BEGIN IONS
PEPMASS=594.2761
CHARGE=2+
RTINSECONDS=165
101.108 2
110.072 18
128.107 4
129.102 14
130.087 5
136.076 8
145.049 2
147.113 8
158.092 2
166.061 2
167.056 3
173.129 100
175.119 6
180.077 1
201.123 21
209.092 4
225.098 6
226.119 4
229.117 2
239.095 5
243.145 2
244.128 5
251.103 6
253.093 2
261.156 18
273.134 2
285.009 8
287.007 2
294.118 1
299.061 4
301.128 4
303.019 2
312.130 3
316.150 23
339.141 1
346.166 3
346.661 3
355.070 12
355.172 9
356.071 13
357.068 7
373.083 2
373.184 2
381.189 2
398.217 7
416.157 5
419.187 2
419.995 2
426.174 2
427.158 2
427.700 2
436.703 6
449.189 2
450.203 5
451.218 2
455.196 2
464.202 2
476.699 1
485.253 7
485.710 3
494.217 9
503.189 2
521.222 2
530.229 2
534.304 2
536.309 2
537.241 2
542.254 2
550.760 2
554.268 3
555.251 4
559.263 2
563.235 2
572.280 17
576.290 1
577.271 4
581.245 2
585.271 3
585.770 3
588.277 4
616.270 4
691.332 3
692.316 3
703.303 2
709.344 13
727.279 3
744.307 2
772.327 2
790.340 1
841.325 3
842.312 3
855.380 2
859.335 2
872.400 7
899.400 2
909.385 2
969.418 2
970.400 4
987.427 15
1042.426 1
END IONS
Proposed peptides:
- SIDYHSSHNK (confidence 99%)
Formula: C50H74N16O18
Calculated mass: 1186.5367 Da
Precursor mass error: +0.8 ppm
Bonds covered: 9 of 9
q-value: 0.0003
Protein: Uncharacterized protein (CHLRE_12g531800v5, A8IVW2)
Measured neutral mass: 1186.538 Da
Order not shown by the fragments: none
Peak annotations:
- 101.11: imm(K)
- 110.07: imm(H)
- 129.10: y1-H2O
- 130.09: y1-NH3
- 136.08: imm(Y)
- 147.11: y1
- 173.13: a2
- 201.12: b2
- 225.10: HS internal
- 229.12: ID internal
- 243.15: y2-H2O
- 244.13: y2-NH3
- 261.16: y2
- 273.13: YH-CO internal
- 294.12: HSS-H2O internal
- 301.13: YH internal
- 312.13: HSS internal
- 316.15: b3
- 339.14: SHN internal
- 346.17: y6-H2O++
- 346.66: y6-NH3++
- 355.17: y6++
- 381.19: y3-NH3
- 398.22: y3
- 416.16: DYH internal
- 426.17: SSHN internal
- 427.70: y7-H2O++
- 436.70: y7++
- 449.19: HSSH internal
- 455.20: b8-H2O++
- 464.20: b8++
- 485.25: y4
- 485.71: y8-NH3++
- 494.22: y8++
- 503.19: DYHS internal
- 521.22: b9++
- 550.76: y9++
- 554.27: y5-H2O
- 555.25: y5-NH3
- 572.28: y5
- 585.27: prec-H2O++
- 585.77: prec-NH3++
- 588.28: a5
- 616.27: b5
- 691.33: y6-H2O
- 692.32: y6-NH3
- 703.30: b6
- 709.34: y6
- 772.33: b7-H2O
- 790.34: b7
- 855.38: y7-NH3
- 872.40: y7
- 909.39: b8-H2O
- 969.42: y8-H2O
- 970.40: y8-NH3
- 987.43: y8

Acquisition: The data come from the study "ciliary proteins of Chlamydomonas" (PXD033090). The sample was obtained from Chlamydomonas reinhardtii. The study asks how different transition zone proteins control the protein composition of cilia in Chlamydomonas reinhardtii. Cilia were isolated from wild type and three transition zone mutants (tctn1, cep290, nphp4) and profiled by label-free proteomics. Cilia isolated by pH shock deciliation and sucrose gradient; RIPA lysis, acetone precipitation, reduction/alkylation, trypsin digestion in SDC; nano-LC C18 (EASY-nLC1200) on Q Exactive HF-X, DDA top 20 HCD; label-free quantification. Conditions of this sample: strain: 21gr (CC-1690, mt+); genotype: wild type; material: cilia. Digestion protease: trypsin. Spectra were acquired by HCD fragmentation.